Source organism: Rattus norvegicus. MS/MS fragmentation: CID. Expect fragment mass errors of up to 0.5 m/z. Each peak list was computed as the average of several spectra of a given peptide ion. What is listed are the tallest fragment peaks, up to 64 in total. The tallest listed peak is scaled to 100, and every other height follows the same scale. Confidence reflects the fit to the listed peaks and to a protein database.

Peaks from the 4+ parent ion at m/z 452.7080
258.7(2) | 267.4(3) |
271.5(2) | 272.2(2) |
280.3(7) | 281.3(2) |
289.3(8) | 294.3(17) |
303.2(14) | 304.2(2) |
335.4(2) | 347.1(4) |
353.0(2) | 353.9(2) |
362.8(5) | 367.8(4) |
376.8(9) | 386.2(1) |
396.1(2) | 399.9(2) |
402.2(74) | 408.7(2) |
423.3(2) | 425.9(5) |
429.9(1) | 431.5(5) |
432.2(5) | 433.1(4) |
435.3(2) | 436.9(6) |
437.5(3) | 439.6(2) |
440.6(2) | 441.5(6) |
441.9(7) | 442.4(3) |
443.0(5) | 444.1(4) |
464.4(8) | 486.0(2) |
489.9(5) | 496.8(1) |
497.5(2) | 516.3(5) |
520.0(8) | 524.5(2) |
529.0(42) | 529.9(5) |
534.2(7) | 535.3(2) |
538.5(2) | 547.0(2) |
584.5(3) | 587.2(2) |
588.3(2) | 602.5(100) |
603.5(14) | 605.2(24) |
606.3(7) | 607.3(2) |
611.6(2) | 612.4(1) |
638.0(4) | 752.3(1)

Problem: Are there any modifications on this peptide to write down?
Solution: Yes. Present: oxidation on M1 and oxidation on M10.

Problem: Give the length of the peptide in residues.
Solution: The peptide has 14 residues.

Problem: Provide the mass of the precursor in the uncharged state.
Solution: Neutral mass = 4 × (m/z − 1.00728) = 1806.803 Da.

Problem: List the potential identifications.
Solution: M[+15.9949]RETAFEEEM[+15.9949]HLPR
Chance of being right: 0.99
Lower-ranked matches: none

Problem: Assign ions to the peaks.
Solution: 294.3 [b5-H2O++] | 303.2 [b5++] | 376.8 [b6++] | 402.2 [y9+++] | 464.4 [y7++] | 529.0 [y8++] | 534.2 [b4] | 535.3 [b4 isotope] | 602.5 [y9++] | 605.2 [b5] | 606.3 [b5 isotope] | 638.0 [y10++]